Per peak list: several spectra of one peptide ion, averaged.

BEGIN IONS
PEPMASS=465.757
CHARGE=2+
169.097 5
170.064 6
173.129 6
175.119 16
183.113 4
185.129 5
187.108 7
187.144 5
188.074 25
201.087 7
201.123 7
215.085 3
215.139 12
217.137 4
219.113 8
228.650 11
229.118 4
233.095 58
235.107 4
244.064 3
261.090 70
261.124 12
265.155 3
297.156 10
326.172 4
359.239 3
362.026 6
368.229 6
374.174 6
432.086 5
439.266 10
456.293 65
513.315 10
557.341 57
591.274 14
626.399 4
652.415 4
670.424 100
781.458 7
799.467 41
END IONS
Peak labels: y1 175.119, y3 359.239, y4 456.293, y4^2+ 228.650, y5 557.341, y6 670.424, y7 799.467, b2 261.090, b3 374.174, y4-NH3 439.266, y6-H2O 652.415, y7-H2O 781.458, a2 233.095, int. PA 169.097, int. AI 185.129, int. IT-CO 187.144, int. IT 215.139
Leading candidate: MEITPAIR (0.99)
Monoisotopic mass: 929.5004 Da
Taxon: Escherichia coli
Residues the ladder does not order: A6-I7

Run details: Species sampled: Escherichia coli. Fragmentation | HCD.